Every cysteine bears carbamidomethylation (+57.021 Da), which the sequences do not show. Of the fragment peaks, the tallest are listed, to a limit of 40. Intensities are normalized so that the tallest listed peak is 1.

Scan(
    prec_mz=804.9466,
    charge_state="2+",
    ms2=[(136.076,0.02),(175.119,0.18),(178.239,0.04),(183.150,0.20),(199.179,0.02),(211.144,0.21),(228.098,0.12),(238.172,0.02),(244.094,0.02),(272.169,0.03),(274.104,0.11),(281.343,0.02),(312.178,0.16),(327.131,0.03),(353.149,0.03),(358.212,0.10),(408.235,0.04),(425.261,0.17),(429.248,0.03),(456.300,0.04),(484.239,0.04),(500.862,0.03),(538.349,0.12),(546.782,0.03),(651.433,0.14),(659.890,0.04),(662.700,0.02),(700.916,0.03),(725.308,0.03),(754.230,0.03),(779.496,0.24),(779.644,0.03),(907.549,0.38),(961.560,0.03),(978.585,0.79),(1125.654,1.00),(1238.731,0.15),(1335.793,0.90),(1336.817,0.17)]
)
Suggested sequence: DGTPLFAQQLLLHR - near certain, 99%
Modified residues: none
Chemical formula: C73H117N21O20
Mass error: +0.2 ppm
Share of listed intensity explained: 87%
Bond coverage: 11 of 13
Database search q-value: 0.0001
Observed mass: 1607.879 Da
Annotation: y1 at 175.119; int. PL-CO at 183.150; int. PL at 211.144; b3 at 274.104; y2 at 312.178; b4-H2O at 353.149; int. PLF at 358.212; y3-NH3 at 408.235; y3 at 425.261; int. PLFA at 429.248; b5 at 484.239; y4 at 538.349; y5 at 651.433; y11-NH3²⁺ at 659.890; y6 at 779.496; y7 at 907.549; y8-NH3 at 961.560; y8 at 978.585; y9 at 1125.654; y10 at 1238.731; y11 at 1335.793

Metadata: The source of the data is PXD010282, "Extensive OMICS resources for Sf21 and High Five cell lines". The study covers Spodoptera frugiperda and Trichoplusia ni. Recorded for this sample: strain: High Five; material: cells; extract: tryptic peptides, high pH reversed-phase prefractionated; method: MaxQuant Andromeda peak list, HCD FTMS. The digesting enzyme was trypsin. Charge deconvolution was applied to those fragments whose charge was readable.